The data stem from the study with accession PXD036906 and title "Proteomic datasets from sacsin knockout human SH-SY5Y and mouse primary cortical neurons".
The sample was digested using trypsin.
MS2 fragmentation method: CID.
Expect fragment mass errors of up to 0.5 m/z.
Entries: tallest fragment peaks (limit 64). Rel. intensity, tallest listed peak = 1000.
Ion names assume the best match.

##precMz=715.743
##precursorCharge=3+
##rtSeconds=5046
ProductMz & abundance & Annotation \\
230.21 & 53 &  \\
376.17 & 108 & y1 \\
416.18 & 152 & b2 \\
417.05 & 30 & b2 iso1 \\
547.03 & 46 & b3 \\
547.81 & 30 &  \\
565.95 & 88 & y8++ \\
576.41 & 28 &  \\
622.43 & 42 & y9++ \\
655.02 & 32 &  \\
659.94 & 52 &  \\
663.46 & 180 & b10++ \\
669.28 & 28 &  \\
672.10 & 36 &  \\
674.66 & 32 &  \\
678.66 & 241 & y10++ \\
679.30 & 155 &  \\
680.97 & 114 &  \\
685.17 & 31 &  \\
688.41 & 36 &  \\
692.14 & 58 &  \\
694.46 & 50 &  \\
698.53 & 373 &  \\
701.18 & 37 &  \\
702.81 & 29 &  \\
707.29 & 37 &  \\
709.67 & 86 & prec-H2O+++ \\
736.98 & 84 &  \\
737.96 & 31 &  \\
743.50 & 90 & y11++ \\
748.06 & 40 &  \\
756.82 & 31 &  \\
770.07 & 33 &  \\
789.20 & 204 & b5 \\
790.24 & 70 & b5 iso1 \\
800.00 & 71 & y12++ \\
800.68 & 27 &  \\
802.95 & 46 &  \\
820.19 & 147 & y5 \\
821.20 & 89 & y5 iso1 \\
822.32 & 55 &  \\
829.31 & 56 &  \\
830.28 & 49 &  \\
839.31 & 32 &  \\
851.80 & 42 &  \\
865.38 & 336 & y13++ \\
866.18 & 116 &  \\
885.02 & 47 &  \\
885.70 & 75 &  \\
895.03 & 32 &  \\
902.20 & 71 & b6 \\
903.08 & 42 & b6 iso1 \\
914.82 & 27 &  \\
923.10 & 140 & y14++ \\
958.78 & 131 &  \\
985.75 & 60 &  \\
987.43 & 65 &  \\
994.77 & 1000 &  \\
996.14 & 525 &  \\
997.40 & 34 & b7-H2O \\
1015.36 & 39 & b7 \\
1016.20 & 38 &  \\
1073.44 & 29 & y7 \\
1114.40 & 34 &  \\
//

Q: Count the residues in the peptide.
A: A total of 15 residues.

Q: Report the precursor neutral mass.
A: With 1.00728 as the proton mass, (m/z − 1.00728) × 3 = 2144.207 Da.

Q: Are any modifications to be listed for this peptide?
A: Yes, this peptide carries a TMT 6/10/11-plex tag on the N-terminus and a TMT 6/10/11-plex tag on K15.

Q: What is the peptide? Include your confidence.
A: (tmt)-ADMIELLGPRPFAEK(tmt) (0.99)

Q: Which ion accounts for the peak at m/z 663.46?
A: That's b10++ at m/z 663.46, in other words the first 10 residues (ADMIELLGPR), charge 2+.